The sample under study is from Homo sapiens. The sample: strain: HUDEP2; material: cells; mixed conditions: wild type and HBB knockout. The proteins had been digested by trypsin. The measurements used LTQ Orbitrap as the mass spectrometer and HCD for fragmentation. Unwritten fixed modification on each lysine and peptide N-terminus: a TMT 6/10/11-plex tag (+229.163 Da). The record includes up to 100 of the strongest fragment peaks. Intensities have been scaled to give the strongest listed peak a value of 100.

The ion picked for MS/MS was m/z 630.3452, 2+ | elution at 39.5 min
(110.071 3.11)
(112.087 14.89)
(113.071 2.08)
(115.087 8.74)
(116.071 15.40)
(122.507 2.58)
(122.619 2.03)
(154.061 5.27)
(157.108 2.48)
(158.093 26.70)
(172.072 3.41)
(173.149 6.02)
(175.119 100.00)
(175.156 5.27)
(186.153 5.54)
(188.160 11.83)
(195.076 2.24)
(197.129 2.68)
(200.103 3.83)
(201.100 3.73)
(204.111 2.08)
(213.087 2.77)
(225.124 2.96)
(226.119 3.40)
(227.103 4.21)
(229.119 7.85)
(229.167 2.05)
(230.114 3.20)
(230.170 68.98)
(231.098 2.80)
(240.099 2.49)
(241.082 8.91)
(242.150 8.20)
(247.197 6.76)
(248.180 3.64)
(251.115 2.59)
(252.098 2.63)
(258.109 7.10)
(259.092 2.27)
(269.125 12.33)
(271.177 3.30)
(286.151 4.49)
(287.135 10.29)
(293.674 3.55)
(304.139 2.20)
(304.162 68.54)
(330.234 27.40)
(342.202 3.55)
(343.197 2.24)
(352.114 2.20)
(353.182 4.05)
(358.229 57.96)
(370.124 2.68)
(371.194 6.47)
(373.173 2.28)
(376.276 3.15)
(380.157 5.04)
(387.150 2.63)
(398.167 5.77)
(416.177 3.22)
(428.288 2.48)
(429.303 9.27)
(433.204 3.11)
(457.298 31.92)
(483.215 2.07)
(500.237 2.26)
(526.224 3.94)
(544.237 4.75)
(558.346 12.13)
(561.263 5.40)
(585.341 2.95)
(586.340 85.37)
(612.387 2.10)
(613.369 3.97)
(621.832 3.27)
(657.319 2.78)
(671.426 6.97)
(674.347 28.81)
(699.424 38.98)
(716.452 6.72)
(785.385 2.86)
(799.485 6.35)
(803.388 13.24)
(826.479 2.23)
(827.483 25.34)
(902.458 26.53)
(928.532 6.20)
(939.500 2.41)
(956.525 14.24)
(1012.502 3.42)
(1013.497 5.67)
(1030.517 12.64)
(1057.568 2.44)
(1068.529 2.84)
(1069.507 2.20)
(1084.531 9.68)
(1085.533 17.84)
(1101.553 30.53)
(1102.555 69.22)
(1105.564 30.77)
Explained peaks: y1+ +R 175.119, y2+ +E 304.162, y3+ +E 433.204, y4+ +Q 561.263, y5+ +L 674.347, y6+ +E 803.388, y7+ +V 902.458, b1+ +Q 358.229, b2+ +V 457.298, b3+ +E 586.340, b4+ +L 699.424, b5+ +Q 827.483, b6+ +E 956.525, y1-H2O+ 157.108, y1-NH3+ 158.093, y2-H2O+ 286.151, y2-NH3+ 287.135, y3-NH3+ 416.177, y4-NH3+ 544.237, y5-NH3+ 657.319, y6-H2O+ 785.385, b6-NH3+ 939.500, a1+ 330.234, a2+ 429.303, a3+ 558.346, a4+ 671.426, a5+ 799.485, a6+ 928.532, p-NH3++ 621.832, internal VE 229.119, internal QE-CO 230.114, internal EE-CO 231.098, internal QE-H2O 240.099, internal EE-H2O 241.082, internal LQ 242.150, internal QE 258.109, internal EE 259.092, internal VEL 342.202, internal ELQ-H2O 353.182, internal ELQ 371.194, internal QEE 387.150, internal ELQE 500.237, R-NH3 immonium 112.087, whole tag 230.170
Best match: QVELQEER - firm, 99%
Modified residues: only the fixed ones; Elemental formula: C50[13C]4H91N14[15N]O19; Calculated mass: 1258.6720 Da; Precursor error: +3.0 ppm; Matched intensity: 67%; Bond coverage: 7 of 7; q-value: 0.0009; Protein: Kinesin-like protein KIFC1 (KIFC1, Q9BW19); Protein positions: 234-241; Protein's organism: Homo sapiens; Measured neutral mass: 1258.676 Da; Order not fixed by the main ion series: none